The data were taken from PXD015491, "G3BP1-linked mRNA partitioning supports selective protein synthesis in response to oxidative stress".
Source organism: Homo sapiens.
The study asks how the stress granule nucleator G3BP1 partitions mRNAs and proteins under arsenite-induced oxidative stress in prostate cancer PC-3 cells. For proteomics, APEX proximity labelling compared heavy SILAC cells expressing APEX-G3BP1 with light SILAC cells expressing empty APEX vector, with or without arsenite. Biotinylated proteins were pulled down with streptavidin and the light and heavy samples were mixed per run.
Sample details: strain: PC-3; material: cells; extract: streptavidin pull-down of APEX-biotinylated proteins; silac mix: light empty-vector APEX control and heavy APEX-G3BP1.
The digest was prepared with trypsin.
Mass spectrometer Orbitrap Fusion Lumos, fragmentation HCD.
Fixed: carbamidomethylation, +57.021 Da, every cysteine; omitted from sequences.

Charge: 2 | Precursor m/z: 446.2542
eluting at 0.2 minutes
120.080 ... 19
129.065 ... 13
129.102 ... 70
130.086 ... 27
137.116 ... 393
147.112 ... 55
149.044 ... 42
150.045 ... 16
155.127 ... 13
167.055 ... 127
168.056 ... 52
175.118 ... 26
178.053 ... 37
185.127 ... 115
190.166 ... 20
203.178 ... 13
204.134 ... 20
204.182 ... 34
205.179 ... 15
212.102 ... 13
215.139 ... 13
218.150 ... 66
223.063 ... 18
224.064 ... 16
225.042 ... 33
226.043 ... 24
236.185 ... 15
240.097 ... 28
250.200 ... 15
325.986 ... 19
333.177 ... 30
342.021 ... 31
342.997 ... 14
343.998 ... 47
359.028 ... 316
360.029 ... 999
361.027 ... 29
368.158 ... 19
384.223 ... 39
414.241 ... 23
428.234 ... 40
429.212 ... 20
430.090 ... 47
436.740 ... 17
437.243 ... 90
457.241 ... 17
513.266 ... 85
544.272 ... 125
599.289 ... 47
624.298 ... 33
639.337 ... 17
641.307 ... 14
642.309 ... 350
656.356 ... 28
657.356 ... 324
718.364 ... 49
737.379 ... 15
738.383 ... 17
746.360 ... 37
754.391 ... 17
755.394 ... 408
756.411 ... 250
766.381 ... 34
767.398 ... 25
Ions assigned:
- 185.127: y1
- 384.223: y3
- 513.266: y4
- 642.309: y5
- 755.394: y6
- 250.200: b2
- 624.298: y5-H2O
- 737.379: y6-H2O
ID: K[Label:13C(6)15N(2)]LEEQAR[Label:13C(6)15N(4)] - very strong
Modified residues: a heavy SILAC label on K1 and a heavy SILAC label on R7
Chemical formula: C24[13C]12H64N6[15N]6O13
Calculated mass: 890.4940 Da
Precursor mass error: -0.2 ppm
Backbone bonds with an ion: 5 of 6
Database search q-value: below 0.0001
From protein: Src substrate cortactin (CTTN, Q14247)
Precursor neutral mass: 890.494 Da